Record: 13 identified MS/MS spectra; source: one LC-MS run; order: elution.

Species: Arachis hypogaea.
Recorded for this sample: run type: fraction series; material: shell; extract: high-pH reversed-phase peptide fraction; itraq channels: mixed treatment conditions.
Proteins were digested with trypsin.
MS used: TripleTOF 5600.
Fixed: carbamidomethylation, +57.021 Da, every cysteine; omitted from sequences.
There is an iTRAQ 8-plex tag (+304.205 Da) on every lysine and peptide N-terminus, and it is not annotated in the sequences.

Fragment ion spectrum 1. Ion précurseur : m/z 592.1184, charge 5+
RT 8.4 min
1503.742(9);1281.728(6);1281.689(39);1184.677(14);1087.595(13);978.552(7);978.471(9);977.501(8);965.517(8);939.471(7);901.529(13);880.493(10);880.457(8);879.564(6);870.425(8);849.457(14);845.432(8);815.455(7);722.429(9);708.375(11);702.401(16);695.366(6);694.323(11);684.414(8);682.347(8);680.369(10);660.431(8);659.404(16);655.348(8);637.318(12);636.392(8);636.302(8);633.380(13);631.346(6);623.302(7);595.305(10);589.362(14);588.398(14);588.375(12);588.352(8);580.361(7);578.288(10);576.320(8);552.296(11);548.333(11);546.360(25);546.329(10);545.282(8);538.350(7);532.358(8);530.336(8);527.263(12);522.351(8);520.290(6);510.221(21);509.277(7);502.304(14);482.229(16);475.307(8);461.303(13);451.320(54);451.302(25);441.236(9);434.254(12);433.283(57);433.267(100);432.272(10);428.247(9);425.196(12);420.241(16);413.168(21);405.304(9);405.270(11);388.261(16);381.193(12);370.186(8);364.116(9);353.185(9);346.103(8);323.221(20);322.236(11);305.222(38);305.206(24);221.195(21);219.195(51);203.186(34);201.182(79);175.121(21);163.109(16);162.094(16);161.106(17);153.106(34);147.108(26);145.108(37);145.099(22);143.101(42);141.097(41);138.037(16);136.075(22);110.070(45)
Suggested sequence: QISSEM[Oxidation]SCKPPGEEIAHK
ID confidence: 99%
PTMs: oxidation on M6
Formula: C105[13C]21H210N33[15N]3O40S2
Explained intensity: 24%
Cleavages seen: 11 of 17
Organism: Arachis hypogaea
Peak annotations: 110.070 immonium H; 346.103 int SEM[Oxidation]-18; 364.116 int SEM[Oxidation]; 405.270 a1; 433.267 b1; 451.320 y1; 546.360 b2; 588.375 y2; 623.302 int PPGEEI; 633.380 b3; 659.404 y3; 680.369 int SCK; 702.401 b4-18; 849.457 b5; 901.529 y5; 978.471 b6-18; 1087.595 y7; 1184.677 y8; 1281.728 y9

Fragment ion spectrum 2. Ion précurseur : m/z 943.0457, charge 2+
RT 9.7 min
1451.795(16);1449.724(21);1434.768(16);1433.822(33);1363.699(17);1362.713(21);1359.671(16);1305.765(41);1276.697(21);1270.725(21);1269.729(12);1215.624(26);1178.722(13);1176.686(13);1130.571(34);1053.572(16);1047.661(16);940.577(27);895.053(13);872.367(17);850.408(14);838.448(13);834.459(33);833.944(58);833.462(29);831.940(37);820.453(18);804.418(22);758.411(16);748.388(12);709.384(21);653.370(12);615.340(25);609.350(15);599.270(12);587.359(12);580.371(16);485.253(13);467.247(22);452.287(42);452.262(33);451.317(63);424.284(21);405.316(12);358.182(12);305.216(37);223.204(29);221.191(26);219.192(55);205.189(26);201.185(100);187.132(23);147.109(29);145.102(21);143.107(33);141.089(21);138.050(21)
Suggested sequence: FYKEEEK
ID confidence: 98%
PTMs: only the fixed ones
Formula: C66[13C]21H137N18[15N]3O24
Explained intensity: 26%
Cleavages seen: 6 of 6
Peak annotations: 305.216 cleaved tag; 424.284 a1; 451.317 y1; 452.287 b1; 580.371 y2; 587.359 a2; 615.340 b2; 653.370 b5^2+; 709.384 b6-17^2+; 838.448 y4; 1047.661 b3; 1176.686 b4; 1270.725 y5; 1433.822 y6; 1434.768 b6

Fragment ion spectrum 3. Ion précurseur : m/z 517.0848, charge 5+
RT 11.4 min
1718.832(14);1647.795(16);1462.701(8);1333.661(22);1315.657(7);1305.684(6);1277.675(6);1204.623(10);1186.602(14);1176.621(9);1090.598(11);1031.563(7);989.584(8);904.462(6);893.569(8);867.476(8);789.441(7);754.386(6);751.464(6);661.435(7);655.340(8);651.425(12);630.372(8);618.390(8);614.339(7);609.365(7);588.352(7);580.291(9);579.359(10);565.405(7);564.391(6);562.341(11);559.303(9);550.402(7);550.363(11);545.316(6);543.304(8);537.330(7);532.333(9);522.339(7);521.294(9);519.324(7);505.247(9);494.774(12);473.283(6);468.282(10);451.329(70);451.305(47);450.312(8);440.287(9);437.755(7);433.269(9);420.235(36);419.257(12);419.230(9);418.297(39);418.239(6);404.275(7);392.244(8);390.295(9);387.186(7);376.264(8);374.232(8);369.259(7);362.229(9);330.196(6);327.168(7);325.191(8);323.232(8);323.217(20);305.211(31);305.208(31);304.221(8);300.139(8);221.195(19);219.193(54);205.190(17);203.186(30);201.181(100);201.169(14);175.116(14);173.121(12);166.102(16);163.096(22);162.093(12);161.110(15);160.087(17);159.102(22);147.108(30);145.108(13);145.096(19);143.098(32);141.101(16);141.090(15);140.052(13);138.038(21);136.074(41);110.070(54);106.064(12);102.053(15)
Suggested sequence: NLRGENESEEQGAIVTVK
ID confidence: 90%
PTMs: only the fixed ones
Formula: C95[13C]14H185N31[15N]2O38
Explained intensity: 14%
Cleavages seen: 11 of 17
Peak annotations: 102.053 immonium E; 305.211 cleaved tag; 419.257 b1; 437.755 b5^2+; 494.774 b6^2+; 532.333 b2; 559.303 b7^2+; 651.425 y3; 1176.621 a8; 1186.602 b8-18; 1204.623 b8; 1315.657 b9-18; 1333.661 b9; 1462.701 b10; 1647.795 b12; 1718.832 b13

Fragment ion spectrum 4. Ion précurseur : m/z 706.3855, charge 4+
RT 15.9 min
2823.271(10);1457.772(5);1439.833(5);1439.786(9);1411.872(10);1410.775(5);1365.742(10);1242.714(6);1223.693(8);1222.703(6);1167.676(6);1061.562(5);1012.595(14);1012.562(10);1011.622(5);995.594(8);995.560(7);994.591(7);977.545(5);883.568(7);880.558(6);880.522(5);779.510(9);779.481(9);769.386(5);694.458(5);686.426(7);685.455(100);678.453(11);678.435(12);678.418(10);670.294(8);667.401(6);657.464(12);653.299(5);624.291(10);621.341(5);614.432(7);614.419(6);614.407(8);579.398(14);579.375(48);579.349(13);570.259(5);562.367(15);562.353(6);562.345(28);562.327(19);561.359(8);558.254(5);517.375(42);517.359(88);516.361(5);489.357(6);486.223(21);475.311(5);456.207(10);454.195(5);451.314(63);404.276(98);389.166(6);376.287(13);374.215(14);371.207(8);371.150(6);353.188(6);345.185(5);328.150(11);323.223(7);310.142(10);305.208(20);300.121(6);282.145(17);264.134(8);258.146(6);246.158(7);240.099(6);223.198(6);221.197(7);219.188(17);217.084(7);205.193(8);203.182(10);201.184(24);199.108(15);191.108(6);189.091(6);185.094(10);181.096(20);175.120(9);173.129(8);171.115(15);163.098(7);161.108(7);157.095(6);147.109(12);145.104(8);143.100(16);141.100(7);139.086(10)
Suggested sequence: VLPAPTEQTSEPTTADTTVQK
ID confidence: 99%
PTMs: only the fixed ones
Formula: C108[13C]14H204N30[15N]2O43
Explained intensity: 45%
Cleavages seen: 12 of 20
Organism: Arachis hypogaea
Peak annotations: 305.208 cleaved tag; 328.150 int PTE; 376.287 a1; 389.166 int TTAD; 404.276 b1; 451.314 y1; 456.207 int PTEQ; 517.359 b2; 561.359 y2-18; 562.353 y2-17; 579.375 y2; 614.419 b3; 624.291 int PAPTEQ; 678.453 y3; 685.455 b4; 779.481 y4; 883.568 b6; 977.545 y6-18; 994.591 b7-18; 995.560 y6; 995.594 b7-18 iso1; 1012.595 b7; 1223.693 b9-18; 1365.742 y10; 1439.786 b11-18; 1457.772 b11

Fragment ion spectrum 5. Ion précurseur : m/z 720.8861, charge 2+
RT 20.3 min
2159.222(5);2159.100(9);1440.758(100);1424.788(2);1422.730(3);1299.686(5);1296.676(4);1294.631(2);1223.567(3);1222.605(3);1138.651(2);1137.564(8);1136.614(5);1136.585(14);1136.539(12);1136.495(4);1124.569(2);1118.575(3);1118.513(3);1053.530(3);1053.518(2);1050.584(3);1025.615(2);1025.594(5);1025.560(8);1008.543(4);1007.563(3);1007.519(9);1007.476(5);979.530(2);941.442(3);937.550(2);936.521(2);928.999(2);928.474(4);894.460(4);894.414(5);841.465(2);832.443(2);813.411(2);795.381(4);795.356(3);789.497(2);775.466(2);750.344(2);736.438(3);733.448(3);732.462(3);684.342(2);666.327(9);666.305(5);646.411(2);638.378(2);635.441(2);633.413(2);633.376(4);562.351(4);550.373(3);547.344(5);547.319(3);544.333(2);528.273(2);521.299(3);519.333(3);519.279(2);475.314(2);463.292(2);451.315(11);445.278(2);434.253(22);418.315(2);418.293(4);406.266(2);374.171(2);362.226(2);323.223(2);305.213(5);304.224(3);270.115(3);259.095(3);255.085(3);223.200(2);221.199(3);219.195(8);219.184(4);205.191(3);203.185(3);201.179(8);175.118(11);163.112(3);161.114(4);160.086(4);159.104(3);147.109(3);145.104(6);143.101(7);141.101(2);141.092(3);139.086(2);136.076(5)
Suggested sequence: EIVEGFASER
ID confidence: 99%
PTMs: only the fixed ones
Formula: C56[13C]7H101N16[15N]O21
Explained intensity: 37%
Cleavages seen: 7 of 9
Peak annotations: 175.118 y1; 305.213 cleaved tag; 374.171 y3-17; 406.266 a1; 434.253 b1; 547.344 b2; 646.411 b3; 666.327 y6; 795.356 y7; 894.414 y8; 979.530 b6; 1007.519 y9; 1050.584 b7; 1440.758 prec

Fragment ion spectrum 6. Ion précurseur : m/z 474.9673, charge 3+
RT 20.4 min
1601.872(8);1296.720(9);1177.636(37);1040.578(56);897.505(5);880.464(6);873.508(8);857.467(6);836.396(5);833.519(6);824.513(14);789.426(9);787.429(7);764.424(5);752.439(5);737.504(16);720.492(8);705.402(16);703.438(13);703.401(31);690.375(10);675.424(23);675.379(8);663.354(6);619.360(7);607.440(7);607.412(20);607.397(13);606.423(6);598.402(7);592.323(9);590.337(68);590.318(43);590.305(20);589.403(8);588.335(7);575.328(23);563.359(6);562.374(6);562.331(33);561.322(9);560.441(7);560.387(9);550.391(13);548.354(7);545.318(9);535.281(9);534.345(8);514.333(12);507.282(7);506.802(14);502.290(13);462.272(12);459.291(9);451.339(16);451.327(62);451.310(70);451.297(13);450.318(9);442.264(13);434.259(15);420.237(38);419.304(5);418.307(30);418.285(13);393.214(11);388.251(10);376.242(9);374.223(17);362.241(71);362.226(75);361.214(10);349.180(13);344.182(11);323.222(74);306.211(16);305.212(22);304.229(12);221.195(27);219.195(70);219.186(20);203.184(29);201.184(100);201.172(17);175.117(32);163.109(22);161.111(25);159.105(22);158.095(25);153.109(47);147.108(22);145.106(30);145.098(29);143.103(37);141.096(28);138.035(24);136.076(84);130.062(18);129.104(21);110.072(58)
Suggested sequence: GPMLLGVK
ID confidence: 90%
PTMs: only the fixed ones
Formula: C51[13C]14H115N15[15N]2O15S
Explained intensity: 15%
Cleavages seen: 7 of 7
Peak annotations: 305.212 cleaved tag; 362.241 b1; 451.310 y1; 459.291 b2; 550.391 y2; 562.331 a3; 590.318 b3; 607.412 y3; 703.401 b4; 720.492 y4; 873.508 b6

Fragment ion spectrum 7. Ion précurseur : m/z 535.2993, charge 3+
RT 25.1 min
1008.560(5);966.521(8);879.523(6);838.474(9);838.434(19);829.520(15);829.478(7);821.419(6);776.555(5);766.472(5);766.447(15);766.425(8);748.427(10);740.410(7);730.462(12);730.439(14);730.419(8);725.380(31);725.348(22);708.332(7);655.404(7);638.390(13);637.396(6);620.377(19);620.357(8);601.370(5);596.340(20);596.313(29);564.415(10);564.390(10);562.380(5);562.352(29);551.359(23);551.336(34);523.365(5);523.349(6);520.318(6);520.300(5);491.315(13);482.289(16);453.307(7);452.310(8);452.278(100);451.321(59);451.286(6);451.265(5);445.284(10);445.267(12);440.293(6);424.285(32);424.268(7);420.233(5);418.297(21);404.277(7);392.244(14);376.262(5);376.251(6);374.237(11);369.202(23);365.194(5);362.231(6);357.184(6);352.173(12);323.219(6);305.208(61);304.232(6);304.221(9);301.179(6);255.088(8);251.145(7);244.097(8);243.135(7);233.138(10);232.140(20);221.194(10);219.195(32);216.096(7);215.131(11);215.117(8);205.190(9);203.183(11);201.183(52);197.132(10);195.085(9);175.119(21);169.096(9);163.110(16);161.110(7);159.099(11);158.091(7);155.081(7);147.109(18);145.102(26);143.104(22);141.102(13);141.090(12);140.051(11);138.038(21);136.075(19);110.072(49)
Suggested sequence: FVSQLENLHGR
ID confidence: 99%
PTMs: only the fixed ones
Formula: C64[13C]7H114N21[15N]O20
Explained intensity: 34%
Cleavages seen: 10 of 10
Peak annotations: 110.072 immonium H; 158.091 y1-17; 175.119 y1; 215.117 y2-17; 232.140 y2; 233.138 y4-17^2+; 352.173 y3-17; 365.194 int NLH; 369.202 y3; 424.285 a1; 452.278 b1; 482.289 y4; 523.349 a2; 551.359 b2; 596.340 y5; 620.377 b3-18; 638.390 b3; 708.332 y6-17; 725.380 y6; 748.427 b4-18; 766.447 b4; 821.419 y7-17; 838.474 y7; 879.523 b5; 966.521 y8; 1008.560 b6

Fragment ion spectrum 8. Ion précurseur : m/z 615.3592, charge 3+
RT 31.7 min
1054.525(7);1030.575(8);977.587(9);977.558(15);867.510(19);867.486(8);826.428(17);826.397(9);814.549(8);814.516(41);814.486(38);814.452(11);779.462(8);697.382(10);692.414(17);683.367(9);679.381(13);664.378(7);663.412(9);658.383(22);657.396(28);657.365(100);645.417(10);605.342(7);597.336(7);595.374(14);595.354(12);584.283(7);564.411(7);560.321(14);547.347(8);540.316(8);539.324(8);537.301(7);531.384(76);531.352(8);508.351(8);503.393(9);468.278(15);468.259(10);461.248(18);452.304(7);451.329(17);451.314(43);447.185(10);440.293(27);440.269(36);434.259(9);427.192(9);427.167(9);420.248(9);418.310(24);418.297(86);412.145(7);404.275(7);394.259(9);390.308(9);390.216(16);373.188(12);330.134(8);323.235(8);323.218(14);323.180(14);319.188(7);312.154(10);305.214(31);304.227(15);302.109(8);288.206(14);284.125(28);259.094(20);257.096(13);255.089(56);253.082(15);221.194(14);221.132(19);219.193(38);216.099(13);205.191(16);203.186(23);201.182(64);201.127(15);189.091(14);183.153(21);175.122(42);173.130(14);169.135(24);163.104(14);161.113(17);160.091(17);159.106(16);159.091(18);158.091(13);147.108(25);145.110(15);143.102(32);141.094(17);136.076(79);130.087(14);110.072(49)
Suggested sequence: LLPADYPIPVASQR
ID confidence: 99%
PTMs: only the fixed ones
Formula: C78[13C]7H138N21[15N]O23
Explained intensity: 32%
Cleavages seen: 9 of 13
Peak annotations: 136.076 immonium Y; 158.091 y1-17; 175.122 y1; 284.125 int PAD; 305.214 cleaved tag; 373.188 y3-17; 390.216 y3; 390.308 a1; 418.297 b1; 434.259 y8^2+; 461.248 y4; 503.393 a2; 531.384 b2; 560.321 y5; 657.365 y6; 814.486 b5; 867.510 y8; 977.558 b6; 1030.575 y9

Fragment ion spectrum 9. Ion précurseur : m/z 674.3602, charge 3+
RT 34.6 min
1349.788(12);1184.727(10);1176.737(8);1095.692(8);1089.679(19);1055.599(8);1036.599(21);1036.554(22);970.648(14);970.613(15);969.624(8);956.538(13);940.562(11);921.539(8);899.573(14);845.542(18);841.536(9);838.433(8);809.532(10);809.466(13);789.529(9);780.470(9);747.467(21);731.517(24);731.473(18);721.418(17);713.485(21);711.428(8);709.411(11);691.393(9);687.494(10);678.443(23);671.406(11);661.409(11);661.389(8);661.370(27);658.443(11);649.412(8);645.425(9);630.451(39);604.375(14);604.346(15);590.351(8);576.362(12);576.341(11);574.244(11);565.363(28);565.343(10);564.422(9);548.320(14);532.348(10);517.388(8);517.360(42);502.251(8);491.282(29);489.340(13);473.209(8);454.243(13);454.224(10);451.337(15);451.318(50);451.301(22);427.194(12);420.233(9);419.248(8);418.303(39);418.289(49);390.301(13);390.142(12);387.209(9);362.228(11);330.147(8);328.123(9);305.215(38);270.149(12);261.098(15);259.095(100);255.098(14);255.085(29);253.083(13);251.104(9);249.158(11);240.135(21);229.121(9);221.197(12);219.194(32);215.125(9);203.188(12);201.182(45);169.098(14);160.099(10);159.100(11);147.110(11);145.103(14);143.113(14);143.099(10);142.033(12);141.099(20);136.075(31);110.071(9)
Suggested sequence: GEIGFLDFEEEK
ID confidence: 90%
PTMs: only the fixed ones
Formula: C78[13C]14H141N19[15N]2O29
Explained intensity: 13%
Cleavages seen: 8 of 11
Peak annotations: 305.215 cleaved tag; 362.228 b1; 451.318 y1; 491.282 b2; 576.362 a3; 661.389 b4; 691.393 y3-18; 709.411 y3; 838.433 y4; 921.539 b6; 1036.554 b7

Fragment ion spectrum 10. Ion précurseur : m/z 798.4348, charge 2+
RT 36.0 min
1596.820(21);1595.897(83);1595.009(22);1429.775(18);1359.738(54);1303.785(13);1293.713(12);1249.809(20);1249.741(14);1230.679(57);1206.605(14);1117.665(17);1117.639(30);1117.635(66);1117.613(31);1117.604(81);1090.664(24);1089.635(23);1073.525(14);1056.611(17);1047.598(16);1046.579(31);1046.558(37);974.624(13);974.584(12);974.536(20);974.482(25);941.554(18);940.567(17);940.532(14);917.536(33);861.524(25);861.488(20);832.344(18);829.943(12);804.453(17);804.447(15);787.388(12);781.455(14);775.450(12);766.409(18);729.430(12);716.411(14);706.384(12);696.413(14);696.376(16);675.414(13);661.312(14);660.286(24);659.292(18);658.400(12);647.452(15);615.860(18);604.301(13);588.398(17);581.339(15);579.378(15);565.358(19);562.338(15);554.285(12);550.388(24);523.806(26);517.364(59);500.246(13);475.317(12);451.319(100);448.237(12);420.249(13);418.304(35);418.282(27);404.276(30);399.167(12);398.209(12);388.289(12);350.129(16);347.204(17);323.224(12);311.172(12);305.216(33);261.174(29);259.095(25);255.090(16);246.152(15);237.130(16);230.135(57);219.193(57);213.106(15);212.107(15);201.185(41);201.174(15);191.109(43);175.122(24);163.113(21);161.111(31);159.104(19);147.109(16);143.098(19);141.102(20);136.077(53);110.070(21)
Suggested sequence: RVDEIEALEAF
ID confidence: 90%
PTMs: only the fixed ones
Formula: C64[13C]7H114N17[15N]O23
Explained intensity: 13%
Cleavages seen: 7 of 10
Peak annotations: 305.216 cleaved tag; 615.860 b8^2+; 661.312 y6-18; 675.414 b3; 804.453 b4; 917.536 b5; 1046.579 b6; 1117.613 b7; 1230.679 b8; 1359.738 b9

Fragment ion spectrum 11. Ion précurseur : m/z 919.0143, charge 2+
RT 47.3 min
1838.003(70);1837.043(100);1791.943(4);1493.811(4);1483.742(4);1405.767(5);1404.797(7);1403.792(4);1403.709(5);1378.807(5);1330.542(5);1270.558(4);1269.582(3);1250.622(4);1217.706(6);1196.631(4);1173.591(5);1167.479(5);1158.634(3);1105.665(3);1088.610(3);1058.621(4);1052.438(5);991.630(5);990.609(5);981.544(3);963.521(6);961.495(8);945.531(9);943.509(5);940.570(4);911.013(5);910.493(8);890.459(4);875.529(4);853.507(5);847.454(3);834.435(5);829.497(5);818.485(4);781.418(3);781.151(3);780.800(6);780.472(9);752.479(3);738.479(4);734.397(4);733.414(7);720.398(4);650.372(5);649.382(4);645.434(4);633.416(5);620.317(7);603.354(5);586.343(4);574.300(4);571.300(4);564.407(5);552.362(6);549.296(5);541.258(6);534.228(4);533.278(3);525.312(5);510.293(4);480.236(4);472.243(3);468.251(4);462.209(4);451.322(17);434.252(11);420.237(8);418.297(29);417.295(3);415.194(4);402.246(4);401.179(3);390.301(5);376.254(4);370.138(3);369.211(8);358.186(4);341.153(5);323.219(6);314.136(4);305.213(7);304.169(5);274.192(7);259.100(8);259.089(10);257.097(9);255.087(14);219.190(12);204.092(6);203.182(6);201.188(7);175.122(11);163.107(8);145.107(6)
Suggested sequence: EGEINNLLTFGIGR
ID confidence: 90%
PTMs: only the fixed ones
Formula: C74[13C]7H133N22[15N]O25
Explained intensity: 11%
Cleavages seen: 8 of 13
Peak annotations: 175.122 y1; 305.213 cleaved tag; 402.246 y4; 434.252 b1; 620.317 b3; 650.372 y6; 733.414 b4; 847.454 b5; 910.493 prec-17^2+; 961.495 b6; 1217.706 y11; 1403.792 y13

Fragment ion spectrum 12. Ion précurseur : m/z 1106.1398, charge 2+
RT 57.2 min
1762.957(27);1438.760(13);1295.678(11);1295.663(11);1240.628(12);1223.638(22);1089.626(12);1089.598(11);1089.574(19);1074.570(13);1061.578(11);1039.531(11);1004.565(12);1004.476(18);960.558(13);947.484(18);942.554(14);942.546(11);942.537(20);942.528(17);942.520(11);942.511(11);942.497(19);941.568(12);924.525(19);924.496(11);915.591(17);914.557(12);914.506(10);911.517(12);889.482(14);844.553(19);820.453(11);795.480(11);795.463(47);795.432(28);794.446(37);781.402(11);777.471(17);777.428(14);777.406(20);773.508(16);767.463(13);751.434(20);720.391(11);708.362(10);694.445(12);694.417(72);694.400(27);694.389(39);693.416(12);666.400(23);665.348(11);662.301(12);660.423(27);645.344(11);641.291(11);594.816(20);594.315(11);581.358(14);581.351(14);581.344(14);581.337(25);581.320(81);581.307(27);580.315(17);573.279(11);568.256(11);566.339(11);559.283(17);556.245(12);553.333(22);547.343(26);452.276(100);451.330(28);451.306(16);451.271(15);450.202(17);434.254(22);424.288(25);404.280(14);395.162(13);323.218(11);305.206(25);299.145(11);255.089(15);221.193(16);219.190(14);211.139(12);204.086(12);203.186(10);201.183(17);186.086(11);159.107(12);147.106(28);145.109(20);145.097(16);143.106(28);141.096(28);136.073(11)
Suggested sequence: ELILAAIDMVDANSK
ID confidence: 90%
PTMs: only the fixed ones
Formula: C83[13C]14H167N23[15N]2O30S
Explained intensity: 8%
Cleavages seen: 6 of 14
Peak annotations: 434.254 b1; 547.343 b2; 660.423 b3; 773.508 b4; 820.453 y5-18; 844.553 b5; 915.591 b6; 1438.760 y11

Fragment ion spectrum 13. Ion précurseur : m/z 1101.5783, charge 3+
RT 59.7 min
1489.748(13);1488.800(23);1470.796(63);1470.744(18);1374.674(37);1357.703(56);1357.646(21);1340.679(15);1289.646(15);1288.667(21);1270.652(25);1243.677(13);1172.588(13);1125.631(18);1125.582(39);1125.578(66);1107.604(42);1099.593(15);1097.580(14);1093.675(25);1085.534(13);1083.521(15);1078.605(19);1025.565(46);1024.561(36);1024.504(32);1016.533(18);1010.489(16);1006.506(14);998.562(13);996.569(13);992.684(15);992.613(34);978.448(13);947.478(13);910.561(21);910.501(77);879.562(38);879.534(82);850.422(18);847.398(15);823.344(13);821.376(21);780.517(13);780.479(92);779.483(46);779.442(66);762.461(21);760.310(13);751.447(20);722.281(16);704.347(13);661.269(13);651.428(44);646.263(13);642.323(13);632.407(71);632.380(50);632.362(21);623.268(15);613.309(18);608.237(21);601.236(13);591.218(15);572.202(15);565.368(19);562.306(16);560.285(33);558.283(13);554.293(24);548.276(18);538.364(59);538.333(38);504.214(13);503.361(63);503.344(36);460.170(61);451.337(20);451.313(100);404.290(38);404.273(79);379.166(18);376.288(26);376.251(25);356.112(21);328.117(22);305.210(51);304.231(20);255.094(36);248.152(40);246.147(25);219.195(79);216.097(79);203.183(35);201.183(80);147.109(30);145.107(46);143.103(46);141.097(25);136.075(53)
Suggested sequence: VVEFMNTYSISQEDFDTIVELSK
ID confidence: 99%
PTMs: only the fixed ones
Formula: C134[13C]14H232N32[15N]2O48S
Explained intensity: 38%
Cleavages seen: 16 of 22
Peak annotations: 136.075 immonium Y; 305.210 cleaved tag; 376.288 a1; 404.273 b1; 451.313 y1; 503.344 b2; 538.333 y7-18^2+; 632.380 b3; 651.428 y3; 762.461 y4-18; 779.442 b4; 780.479 y4; 879.534 y5; 910.501 b5; 992.613 y6; 1024.561 b6; 1025.565 b6 iso1; 1093.675 y7; 1125.582 b7; 1270.652 b8-18; 1288.667 b8; 1357.703 b9-18; 1470.744 b10-18; 1470.796 y10; 1488.800 b10